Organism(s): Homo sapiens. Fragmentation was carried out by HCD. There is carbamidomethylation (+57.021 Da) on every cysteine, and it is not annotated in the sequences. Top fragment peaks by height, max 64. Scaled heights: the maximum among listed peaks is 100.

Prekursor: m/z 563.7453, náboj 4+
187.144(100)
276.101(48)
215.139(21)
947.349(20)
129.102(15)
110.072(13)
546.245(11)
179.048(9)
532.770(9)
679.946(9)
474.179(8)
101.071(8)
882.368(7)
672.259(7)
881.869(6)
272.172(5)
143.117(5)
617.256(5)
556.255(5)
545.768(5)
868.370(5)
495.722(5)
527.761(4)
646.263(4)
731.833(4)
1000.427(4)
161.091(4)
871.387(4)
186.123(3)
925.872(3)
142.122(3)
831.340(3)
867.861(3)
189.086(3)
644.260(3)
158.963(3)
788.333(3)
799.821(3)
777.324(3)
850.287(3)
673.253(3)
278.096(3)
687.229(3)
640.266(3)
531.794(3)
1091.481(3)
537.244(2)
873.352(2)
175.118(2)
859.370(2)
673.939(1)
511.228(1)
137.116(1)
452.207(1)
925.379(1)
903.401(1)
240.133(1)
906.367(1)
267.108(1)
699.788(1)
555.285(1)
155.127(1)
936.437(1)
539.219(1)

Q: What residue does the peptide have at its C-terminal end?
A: Cysteine (C).

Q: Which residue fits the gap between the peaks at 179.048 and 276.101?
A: Taking the difference yields 97.053, in agreement with proline (P), residue mass 97.053.

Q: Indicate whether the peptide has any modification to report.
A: No, there is none to report.

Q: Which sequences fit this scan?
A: TLTSGGHAEHEGKPYCNHPC
Probability: 99%

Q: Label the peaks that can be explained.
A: immonium H = 110.072, internal TS-CO = 161.091, y1 = 179.048, internal GK = 186.123, a2 = 187.144, internal TS = 189.086, b2 = 215.139, internal EH = 267.108, y2 = 276.101, y7++ = 474.179, y16+++ = 617.256, y17+++ = 646.263, internal PYCNH = 672.259, y18+++ = 679.946, y5 = 687.229, y11++ = 699.788, y13++ = 799.821, y6 = 850.287, y16++ = 925.379, y7 = 947.349

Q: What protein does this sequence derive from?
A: Cysteine-rich protein 1 (CRIP1, P50238), residues 37 to 56.

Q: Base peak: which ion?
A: The m/z 187.144 peak is a2, meaning the first 2 residues (TL), charge 1+, minus CO.

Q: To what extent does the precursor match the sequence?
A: Calculated m/z 563.7456 implies an error of -0.6 ppm.

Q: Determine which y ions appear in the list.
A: y1, y2, y5, y6, y7, y11, y13, y16, y17 and y18.